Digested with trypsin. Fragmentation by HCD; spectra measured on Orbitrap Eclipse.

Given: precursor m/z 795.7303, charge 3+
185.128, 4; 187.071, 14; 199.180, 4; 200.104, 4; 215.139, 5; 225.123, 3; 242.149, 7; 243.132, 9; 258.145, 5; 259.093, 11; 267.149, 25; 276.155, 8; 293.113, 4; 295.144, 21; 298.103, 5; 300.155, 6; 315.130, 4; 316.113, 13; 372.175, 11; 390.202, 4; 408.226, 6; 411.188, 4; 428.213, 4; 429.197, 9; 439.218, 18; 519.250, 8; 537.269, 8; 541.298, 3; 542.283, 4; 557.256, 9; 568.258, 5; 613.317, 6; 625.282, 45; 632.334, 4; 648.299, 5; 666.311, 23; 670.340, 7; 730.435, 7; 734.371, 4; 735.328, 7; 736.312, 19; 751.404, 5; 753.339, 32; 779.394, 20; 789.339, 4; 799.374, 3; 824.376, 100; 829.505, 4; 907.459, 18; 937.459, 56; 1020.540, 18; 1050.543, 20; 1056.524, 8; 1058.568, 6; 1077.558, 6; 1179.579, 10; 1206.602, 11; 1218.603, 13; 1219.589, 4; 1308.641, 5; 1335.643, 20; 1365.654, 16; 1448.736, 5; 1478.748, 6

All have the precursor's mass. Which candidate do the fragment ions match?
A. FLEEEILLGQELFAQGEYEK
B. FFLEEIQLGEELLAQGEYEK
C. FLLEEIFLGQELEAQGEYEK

(B)

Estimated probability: 99%
Ions assigned: 276.155: y(2) | 439.218: y(3) | 568.258: y(4) | 625.282: y(5) | 753.339: y(6) | 824.376: y(7) | 937.459: y(8) | 1050.543: y(9) | 1179.579: y(10) | 1365.654: y(12) | 295.144: b(2) | 408.226: b(3) | 537.269: b(4) | 666.311: b(5) | 779.394: b(6) | 907.459: b(7) | 1020.540: b(8) | 1077.558: b(9) | 1206.602: b(10) | 1335.643: b(11) | 1448.736: b(12) | 258.145: y(2)-H2O | 735.328: y(6)-H2O | 736.312: y(6)-NH3 | 648.299: b(5)-H2O | 267.149: a(2) | 751.404: a(6) | 185.128: int LA | 187.071: int GE | 200.104: int AQ | 215.139: int LE-CO | 225.123: int LE-H2O | 242.149: int IQ | 243.132: int LE | 259.093: int EE | 293.113: int EY | 298.103: int GEE-H2O | 300.155: int LGE | 315.130: int QGE | 316.113: int GEE | 372.175: int LEE | 390.202: int FLE | 428.213: int QLGE | 429.197: int LGEE
Another precursor seems to contribute: EKIEAELQDIC[Carbamidomethyl]NDVLELLDK [z=3] - 730.435: y(6) | 829.505: y(7) | 1056.524: b(9) | 1058.568: y(9) | 1218.603: y(10)